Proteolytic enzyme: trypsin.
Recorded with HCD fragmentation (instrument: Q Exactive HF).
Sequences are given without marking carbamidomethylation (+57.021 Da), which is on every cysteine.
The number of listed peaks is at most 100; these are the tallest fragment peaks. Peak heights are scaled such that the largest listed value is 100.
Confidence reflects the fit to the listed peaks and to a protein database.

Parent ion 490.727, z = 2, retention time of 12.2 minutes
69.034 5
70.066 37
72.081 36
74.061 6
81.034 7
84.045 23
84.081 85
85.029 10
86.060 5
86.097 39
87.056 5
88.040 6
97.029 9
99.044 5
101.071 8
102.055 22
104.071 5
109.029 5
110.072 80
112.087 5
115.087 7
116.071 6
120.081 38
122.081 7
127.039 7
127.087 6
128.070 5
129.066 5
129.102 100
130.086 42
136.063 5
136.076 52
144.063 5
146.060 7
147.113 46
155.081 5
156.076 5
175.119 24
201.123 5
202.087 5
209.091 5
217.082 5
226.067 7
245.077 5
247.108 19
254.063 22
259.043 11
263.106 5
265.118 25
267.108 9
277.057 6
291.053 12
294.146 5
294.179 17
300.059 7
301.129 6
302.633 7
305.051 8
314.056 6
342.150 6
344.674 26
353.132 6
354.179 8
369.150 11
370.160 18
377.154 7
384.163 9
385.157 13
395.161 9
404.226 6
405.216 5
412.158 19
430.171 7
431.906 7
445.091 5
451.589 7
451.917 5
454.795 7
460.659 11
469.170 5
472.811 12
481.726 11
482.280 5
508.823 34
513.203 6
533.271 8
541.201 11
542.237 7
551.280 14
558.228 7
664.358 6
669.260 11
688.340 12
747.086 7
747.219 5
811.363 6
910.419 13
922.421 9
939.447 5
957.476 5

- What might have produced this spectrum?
  1. EYHEQFK, probability 0.90

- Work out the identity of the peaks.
  84.045 -> imm(E-H2O), 84.081 -> imm(K-NH3), 101.071 -> imm(Q), 102.055 -> a1, 110.072 -> imm(H), 120.081 -> imm(F), 129.102 -> y1-H2O, 130.086 -> y1-NH3, 136.076 -> imm(Y), 147.113 -> y1, 265.118 -> a2, 294.179 -> y2, 344.674 -> y5++, 404.226 -> y3-H2O, 405.216 -> y3-NH3, 412.158 -> b3-H2O, 430.171 -> b3, 481.726 -> precursor-H2O++, 533.271 -> y4-H2O, 541.201 -> b4-H2O, 542.237 -> internal-HEQF, 551.280 -> y4, 558.228 -> internal-YHEQ, 669.260 -> b5-H2O, 688.340 -> y5

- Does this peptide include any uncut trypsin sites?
  None present.

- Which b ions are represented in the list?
  b3.

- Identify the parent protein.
  Merozoite surface protein 7 (PF3D7_1335100, Q8IDX8), residues 304 to 310.